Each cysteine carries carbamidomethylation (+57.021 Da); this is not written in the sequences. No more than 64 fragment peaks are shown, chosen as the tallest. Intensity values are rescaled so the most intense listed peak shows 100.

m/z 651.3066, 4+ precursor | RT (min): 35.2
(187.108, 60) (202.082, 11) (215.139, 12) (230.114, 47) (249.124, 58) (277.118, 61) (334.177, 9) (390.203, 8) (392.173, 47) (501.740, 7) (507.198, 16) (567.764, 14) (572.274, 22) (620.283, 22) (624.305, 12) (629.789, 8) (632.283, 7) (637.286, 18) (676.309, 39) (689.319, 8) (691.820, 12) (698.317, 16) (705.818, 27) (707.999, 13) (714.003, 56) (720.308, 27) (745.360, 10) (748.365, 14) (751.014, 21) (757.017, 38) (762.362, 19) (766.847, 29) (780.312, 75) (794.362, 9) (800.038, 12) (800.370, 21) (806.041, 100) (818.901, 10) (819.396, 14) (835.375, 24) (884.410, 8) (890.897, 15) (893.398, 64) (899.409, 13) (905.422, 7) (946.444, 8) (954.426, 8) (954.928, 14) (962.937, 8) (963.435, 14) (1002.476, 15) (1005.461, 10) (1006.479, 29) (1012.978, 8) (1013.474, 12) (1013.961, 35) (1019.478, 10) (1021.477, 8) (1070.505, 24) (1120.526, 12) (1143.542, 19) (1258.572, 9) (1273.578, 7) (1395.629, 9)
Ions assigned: 392.173 (y3) | 507.198 (y4) | 620.283 (y5) | 780.312 (y6) | 893.398 (y7) | 1006.479 (y8) | 1143.542 (y9) | 572.274 (y9(2+)) | 1258.572 (y10) | 629.789 (y10(2+)) | 1395.629 (y11) | 698.317 (y11(2+)) | 766.847 (y12(2+)) | 835.375 (y13(2+)) | 899.409 (y14(2+)) | 963.435 (y15(2+)) | 1013.961 (y16(2+)) | 676.309 (y16(3+)) | 714.003 (y17(3+)) | 757.017 (y18(3+)) | 806.041 (y19(3+)) | 187.108 (b2) | 334.177 (b3) | 890.897 (y14-NH3(2+)) | 954.426 (y15-H2O(2+)) | 954.928 (y15-NH3(2+)) | 215.139 (int(LT)) | 230.114 (int(TQ)) | 249.124 (int(FE-CO)) | 277.118 (int(FE)) | 390.203 (int(FEL))
Sequences that fit:
1. SVFELTQQHHHDHLICLDCGR | 0.99
Molecular formula: C110H168N36O34S2; Theoretical neutral mass: 2601.1965 Da; Mass error: +0.3 ppm; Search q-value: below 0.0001; Source protein: Ferric uptake regulation protein (fur, A0A6L9JJE1); Location: 78-98; Organism: Photorhabdus laumondii; Neutral mass: 2601.197 Da; Order not shown by the fragments: S1-V2, C19-R21

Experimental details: This sample is of Photorhabdus laumondii origin. The peptides result from digestion with trypsin. Acquired on Q Exactive.